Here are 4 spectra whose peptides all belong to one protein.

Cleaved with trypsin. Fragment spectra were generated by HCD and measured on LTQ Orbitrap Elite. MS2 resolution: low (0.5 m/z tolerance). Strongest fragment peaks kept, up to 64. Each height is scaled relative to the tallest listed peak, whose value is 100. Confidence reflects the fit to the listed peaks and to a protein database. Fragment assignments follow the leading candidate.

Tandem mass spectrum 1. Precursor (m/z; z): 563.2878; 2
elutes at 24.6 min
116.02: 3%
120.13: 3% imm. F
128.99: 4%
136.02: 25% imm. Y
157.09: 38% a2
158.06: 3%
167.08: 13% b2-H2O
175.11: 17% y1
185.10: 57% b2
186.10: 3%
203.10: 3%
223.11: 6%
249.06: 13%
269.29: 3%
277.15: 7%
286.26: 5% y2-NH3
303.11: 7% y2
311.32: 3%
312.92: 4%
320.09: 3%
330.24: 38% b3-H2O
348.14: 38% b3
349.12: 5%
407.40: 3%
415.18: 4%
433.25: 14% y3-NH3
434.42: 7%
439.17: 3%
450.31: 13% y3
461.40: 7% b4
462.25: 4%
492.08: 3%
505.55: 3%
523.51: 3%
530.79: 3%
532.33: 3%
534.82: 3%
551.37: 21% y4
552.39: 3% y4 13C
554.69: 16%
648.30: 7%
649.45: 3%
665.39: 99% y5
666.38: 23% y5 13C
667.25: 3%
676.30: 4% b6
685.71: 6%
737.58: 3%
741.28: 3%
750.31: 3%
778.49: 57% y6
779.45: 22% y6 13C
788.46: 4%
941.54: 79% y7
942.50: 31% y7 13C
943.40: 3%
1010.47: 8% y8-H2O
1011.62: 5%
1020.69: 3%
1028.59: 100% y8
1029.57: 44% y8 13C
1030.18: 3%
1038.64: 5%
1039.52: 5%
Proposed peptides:
1) PSYINTFQR: 0.99

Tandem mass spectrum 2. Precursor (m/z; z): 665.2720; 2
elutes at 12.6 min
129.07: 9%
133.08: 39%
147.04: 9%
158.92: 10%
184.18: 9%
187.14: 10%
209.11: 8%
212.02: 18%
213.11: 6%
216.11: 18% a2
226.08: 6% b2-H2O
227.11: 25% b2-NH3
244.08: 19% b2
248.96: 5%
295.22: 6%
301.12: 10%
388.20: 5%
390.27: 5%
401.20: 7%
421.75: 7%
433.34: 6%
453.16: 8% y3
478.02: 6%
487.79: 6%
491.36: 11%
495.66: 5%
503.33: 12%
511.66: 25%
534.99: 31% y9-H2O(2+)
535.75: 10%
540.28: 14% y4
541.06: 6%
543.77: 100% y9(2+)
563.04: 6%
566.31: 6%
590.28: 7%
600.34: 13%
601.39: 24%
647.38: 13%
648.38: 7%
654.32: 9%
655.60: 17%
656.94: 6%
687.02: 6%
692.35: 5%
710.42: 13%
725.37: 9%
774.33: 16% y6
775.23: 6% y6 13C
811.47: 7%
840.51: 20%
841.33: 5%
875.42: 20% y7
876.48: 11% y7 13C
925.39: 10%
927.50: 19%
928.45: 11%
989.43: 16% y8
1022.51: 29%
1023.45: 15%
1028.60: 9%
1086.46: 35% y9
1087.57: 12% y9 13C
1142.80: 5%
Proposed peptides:
1) DQPNTSM(+15.99)SRYD: 0.99

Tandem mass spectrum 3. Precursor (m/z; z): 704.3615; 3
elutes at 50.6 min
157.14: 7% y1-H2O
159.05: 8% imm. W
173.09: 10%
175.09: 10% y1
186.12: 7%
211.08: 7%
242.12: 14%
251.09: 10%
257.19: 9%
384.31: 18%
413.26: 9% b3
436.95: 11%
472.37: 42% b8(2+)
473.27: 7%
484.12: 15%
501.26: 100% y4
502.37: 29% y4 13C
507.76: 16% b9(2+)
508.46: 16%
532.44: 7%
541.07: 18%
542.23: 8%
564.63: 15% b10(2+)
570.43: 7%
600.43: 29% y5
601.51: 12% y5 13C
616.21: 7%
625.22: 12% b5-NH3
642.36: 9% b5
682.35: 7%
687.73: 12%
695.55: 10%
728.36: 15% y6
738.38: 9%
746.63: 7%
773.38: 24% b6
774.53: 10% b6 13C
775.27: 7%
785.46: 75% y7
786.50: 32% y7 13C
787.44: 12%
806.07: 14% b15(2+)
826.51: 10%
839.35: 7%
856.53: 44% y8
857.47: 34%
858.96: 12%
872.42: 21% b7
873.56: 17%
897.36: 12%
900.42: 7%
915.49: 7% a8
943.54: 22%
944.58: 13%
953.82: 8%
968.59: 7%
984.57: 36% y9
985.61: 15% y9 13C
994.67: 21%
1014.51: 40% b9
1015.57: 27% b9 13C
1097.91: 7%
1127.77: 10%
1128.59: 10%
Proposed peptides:
1) PEWQTMVAALQAGQVPTQR: 0.99

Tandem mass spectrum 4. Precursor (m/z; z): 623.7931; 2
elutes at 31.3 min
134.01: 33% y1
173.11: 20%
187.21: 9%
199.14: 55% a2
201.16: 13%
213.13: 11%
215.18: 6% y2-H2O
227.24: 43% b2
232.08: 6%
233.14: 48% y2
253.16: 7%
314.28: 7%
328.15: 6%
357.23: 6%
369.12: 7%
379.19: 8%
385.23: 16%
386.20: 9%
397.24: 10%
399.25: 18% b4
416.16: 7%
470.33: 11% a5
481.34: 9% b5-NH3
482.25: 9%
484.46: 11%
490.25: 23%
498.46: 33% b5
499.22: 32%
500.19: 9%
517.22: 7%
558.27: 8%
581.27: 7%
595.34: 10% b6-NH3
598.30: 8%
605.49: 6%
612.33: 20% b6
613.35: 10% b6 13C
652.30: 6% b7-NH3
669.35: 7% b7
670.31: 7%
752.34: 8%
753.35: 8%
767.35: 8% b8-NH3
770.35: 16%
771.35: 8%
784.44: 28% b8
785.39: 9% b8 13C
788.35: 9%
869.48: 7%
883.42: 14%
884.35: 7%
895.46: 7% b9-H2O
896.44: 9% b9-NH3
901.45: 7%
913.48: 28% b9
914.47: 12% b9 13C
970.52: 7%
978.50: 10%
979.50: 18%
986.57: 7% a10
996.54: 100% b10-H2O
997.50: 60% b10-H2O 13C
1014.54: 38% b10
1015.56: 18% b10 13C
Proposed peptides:
1) LLGDVNGDETVD: 0.99

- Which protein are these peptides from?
  Endoglucanase F (celCCF, P37698, Ruminiclostridium cellulolyticum).

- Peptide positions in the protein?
  DQPNTSMSRYD (123-133), PSYINTFQR (203-211), PEWQTMVAALQAGQVPTQR (617-635), LLGDVNGDETVD (664-675).

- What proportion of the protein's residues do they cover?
  The sequence coverage is 51 of 722 residues, equal to 7%.